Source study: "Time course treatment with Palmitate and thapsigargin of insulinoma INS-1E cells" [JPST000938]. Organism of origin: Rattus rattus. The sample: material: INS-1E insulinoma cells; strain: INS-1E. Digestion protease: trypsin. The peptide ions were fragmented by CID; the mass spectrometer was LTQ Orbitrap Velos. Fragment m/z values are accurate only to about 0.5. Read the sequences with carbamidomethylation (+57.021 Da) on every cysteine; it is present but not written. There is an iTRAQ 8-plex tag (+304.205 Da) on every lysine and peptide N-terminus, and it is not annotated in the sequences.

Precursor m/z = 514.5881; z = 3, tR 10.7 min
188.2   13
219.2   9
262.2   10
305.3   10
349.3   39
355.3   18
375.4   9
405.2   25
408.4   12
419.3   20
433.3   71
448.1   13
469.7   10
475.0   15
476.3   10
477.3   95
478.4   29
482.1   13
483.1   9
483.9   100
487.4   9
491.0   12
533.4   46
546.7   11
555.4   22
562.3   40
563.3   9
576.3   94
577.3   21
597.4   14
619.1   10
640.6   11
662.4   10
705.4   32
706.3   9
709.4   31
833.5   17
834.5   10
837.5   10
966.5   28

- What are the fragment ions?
  262.2 y2 +SR, 349.3 y3 +S, 477.3 y4 +Q, 576.3 y5 +V, 705.4 y6 +E, 833.5 y7 +Q, 491.0 y8^2 +M[Oxidation], 555.4 y9^2 +E, 433.3 b1 +Q, 562.3 b2 +E, 709.4 b3 +M[Oxidation], 355.3 b3^2, 837.5 b4 +Q, 966.5 b5 +E, 483.9 b5^2, 533.4 b6^2 +V, 597.4 b7^2 +Q, 408.4 y7-H2O^2, 475.0 b5-H2O^2, 478.4 y4 13C, 563.3 b2 13C, 577.3 y5 13C, 706.3 y6 13C, 834.5 y7 13C

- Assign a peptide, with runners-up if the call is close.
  {"QEM[Oxidation]QEVQSSR": "99%"}